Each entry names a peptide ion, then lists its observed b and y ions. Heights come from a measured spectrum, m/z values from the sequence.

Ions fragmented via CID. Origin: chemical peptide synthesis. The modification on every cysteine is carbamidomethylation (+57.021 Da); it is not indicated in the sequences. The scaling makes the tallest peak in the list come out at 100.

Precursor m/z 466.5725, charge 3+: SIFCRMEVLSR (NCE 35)
175.119[1%] y(1)
188.121[1%] y(3)++
201.123[12%] b(2)
237.655[1%] y(4)++
262.151[2%] y(2)
302.177[1%] y(5)++
332.665[1%] b(5)++
348.192[1%] b(3)
375.235[5%] y(3)
398.186[1%] b(6)++
445.747[3%] y(7)++
462.707[1%] b(7)++
474.303[5%] y(4)
508.222[1%] b(4)
512.241[3%] b(8)++
525.763[10%] y(8)++
568.783[2%] b(9)++
599.297[100%] y(9)++
603.346[2%] y(5)
612.299[1%] b(10)++
655.839[1%] y(10)++
664.324[1%] b(5)
734.387[1%] y(6)
795.364[1%] b(6)
890.488[1%] y(7)
924.407[1%] b(7)
1023.475[1%] b(8)

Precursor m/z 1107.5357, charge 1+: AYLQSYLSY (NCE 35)
348.192[3%] b(3)
382.197[1%] y(3)
476.250[6%] b(4)
545.261[6%] y(4)
563.282[12%] b(5)
632.293[9%] y(5)
726.346[46%] b(6)
760.351[14%] y(6)
839.430[100%] b(7)
873.435[15%] y(7)
926.462[85%] b(8)
1036.499[1%] y(8)

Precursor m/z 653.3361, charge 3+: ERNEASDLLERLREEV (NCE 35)
247.129[1%] y(2)
265.122[1%] b(4)++
286.151[1%] b(2)
300.640[1%] b(5)++
323.182[1%] y(5)++
344.156[1%] b(6)++
376.171[1%] y(3)
400.194[1%] b(3)
401.233[9%] y(6)++
401.670[9%] b(7)++
458.212[1%] b(8)++
465.754[1%] y(7)++
532.273[1%] y(4)
578.838[100%] y(9)++
579.275[100%] b(10)++
600.274[2%] b(5)
636.351[3%] y(10)++
645.357[2%] y(5)
657.326[1%] b(11)++
679.867[6%] y(11)++
687.306[1%] b(6)
713.868[2%] b(12)++
715.386[9%] y(12)++
779.907[3%] y(13)++
791.918[1%] b(13)++
801.458[1%] y(6)
802.333[37%] b(7)
836.929[16%] y(14)++
856.440[1%] b(14)++
915.417[5%] b(8)
930.500[1%] y(7)
1028.501[2%] b(9)
1043.584[1%] y(8)
1156.668[1%] y(9)
1157.543[2%] b(10)
1271.695[1%] y(10)
1313.644[1%] b(11)
1426.729[1%] b(12)
1429.765[1%] y(12)

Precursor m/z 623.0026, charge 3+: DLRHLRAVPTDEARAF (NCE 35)
166.086[1%] y(1)
193.113[1%] b(3)++
197.116[1%] y(3)++
229.118[2%] b(2)
237.123[3%] y(2)
297.156[1%] y(5)++
318.185[3%] b(5)++
385.219[10%] b(3)
393.224[5%] y(3)
396.235[16%] b(6)++
431.754[7%] b(7)++
453.719[27%] y(8)++
464.262[84%] y(4)
481.288[19%] b(8)++
503.254[2%] y(9)++
522.278[7%] b(4)
529.815[13%] b(9)++
538.772[9%] y(10)++
580.338[63%] b(10)++
593.304[95%] y(5)
616.823[9%] y(11)++
635.362[3%] b(5)
637.852[100%] b(11)++
673.365[15%] y(12)++
702.373[52%] b(12)++
708.331[15%] y(6)
737.892[12%] b(13)++
741.894[76%] y(13)++
791.464[4%] b(6)
809.379[12%] y(7)
851.461[11%] b(15)++
862.501[2%] b(7)
876.487[1%] y(15)++
906.432[70%] y(8)
961.569[1%] b(8)
1005.500[6%] y(9)
1058.622[1%] b(9)
1076.537[10%] y(10)
1159.669[1%] b(10)
1274.696[1%] b(11)
1474.776[1%] b(13)

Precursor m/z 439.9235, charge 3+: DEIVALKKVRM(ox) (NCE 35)
166.053[1%] y(1)
211.115[1%] y(3)++
245.077[15%] b(2)
275.163[1%] y(4)++
322.154[1%] y(2)
339.210[1%] y(5)++
358.161[4%] b(3)
385.226[1%] b(7)++
395.752[11%] y(6)++
421.223[2%] y(3)
431.271[8%] y(7)++
449.274[2%] b(8)++
457.229[1%] b(4)
480.805[44%] y(8)++
498.808[1%] b(9)++
528.266[3%] b(5)
537.347[100%] y(9)++
549.318[1%] y(4)
576.859[1%] b(10)++
601.868[1%] y(10)++
641.350[1%] b(6)
677.413[1%] y(5)
769.445[1%] b(7)
790.497[1%] y(6)
861.534[1%] y(7)
897.540[1%] b(8)
1073.686[1%] y(9)